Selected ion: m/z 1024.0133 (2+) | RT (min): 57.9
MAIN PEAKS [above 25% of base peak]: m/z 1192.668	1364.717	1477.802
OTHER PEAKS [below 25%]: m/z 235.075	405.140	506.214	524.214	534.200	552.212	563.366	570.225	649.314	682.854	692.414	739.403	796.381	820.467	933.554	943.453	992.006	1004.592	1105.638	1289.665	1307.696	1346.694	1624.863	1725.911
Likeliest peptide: M(+15.99)SSTFIGN(+0.98)STAIQELFKR
Match probability: 99%
PTMs: oxidation on M1 and deamidation on N8 | Chemical formula: C89H143N23O30S | Calculated monoisotopic mass: 2046.0092 Da | Matched intensity: 92% | Cleavages seen: 13 of 17 | Protein: Tubulin beta-3 chain (TUBB3, Q2T9S0) | Position in protein: 363-380 | Protein's organism: Bos taurus | Measured neutral mass: 2046.012 Da
Matched peaks:
563.366 y4
692.414 y5
820.467 y6
933.554 y7
1004.592 y8
1105.638 y9
1192.668 y10
1307.696 y11
1364.717 y12
1477.802 y13
739.403 y13^2+
1624.863 y14
1725.911 y15
235.075 b2
570.225 b5
405.140 b4-H2O
552.212 b5-H2O
992.006 prec-CH4SO^2+

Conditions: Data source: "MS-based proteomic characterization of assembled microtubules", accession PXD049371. This one is from Bos taurus. Microtubules pelleted, depolymerized, seeds removed; supernatant or tubulin stacked in NuPAGE gel, in-gel trypsin digestion; nanoLC C18 60 min gradient, Q Exactive HF MS/MS. Sample conditions: material: purified brain tubulin; treatment: none (purified tubulin). The protease used was trypsin. Note that the instrument was Q Exactive HF.